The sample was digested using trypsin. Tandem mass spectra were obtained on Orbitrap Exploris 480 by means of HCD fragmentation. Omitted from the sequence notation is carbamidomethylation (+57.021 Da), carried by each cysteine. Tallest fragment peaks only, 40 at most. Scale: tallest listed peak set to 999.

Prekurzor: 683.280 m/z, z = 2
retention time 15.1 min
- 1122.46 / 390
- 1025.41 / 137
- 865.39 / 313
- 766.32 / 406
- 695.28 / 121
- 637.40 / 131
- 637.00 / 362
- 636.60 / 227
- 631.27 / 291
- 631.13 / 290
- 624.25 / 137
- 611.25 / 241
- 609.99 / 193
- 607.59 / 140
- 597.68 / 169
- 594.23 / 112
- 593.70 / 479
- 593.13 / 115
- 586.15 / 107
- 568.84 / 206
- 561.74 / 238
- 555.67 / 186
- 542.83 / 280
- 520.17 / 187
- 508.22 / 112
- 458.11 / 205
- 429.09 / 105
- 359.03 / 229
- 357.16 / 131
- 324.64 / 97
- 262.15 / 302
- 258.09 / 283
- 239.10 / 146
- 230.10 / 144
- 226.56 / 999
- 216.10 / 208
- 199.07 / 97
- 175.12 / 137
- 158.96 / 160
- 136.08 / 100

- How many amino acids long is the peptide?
  12 residues.

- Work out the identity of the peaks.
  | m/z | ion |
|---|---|
| 175.12 | y(1) |
| 216.10 | a(2) |
| 262.15 | y(2) |
| 357.16 | internal-PCV |
| 561.74 | y(10)(2+) |
| 594.23 | y(5) |
| 695.28 | y(6) |
| 766.32 | y(7) |
| 865.39 | y(8) |
| 1025.41 | y(9) |
| 1122.46 | y(10) |

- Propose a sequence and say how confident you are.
  NEPCVATCGDSR, probability 0.99

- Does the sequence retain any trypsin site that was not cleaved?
  It has none.

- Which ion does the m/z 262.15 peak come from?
  The ion y(2) accounts for m/z 262.15: the last 2 residues (SR), charge 1+.

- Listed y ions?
  y1, y2, y5, y6, y7, y8, y9 and y10.